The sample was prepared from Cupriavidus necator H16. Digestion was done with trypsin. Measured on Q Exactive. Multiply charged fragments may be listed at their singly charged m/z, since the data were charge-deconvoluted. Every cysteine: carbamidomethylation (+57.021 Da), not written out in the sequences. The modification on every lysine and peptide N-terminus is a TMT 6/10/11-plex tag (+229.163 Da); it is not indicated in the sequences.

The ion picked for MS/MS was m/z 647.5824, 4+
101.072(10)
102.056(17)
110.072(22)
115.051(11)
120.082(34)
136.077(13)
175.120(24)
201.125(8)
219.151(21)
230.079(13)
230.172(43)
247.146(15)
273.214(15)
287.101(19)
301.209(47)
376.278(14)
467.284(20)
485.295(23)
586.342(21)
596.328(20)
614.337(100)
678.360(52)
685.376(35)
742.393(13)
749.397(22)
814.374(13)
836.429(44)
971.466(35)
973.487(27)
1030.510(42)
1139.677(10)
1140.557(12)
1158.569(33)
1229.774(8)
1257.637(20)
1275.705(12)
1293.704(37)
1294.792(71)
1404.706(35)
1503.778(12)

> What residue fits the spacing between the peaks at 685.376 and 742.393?
The spacing of 57.017 matches glycine (G), whose residue mass is 57.021.

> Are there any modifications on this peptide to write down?
No, none to report.

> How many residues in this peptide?
24 amino acid residues.

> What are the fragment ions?
mz,ion
175.120,y1
678.360,y6
749.397,y7
836.429,y8
973.487,y9
1030.510,y10
1158.569,y11
1257.637,y12
1404.706,y13
1503.778,y14
301.209,b1
485.295,b3
614.337,b4
685.376,b5
742.393,b6
971.466,b9
1140.557,y11-H2O
467.284,b3-H2O
596.328,b4-H2O
273.214,a1
586.342,a4
115.051,internal GG
219.151,internal VF-CO
230.079,internal GGD
247.146,internal VF
287.101,internal GGGD
101.072,imm Q
102.056,imm E
110.072,imm H
120.082,imm F
136.077,imm Y
230.172,whole tag

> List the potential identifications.
APSEAGGGDLVFVQGHSAPGVYSR
Est. probability: 99%

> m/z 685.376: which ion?
The identity of the m/z 685.376 peak is b5: the first 5 residues (APSEA), charge 1+.

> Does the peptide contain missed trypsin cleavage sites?
Missed cleavages: none.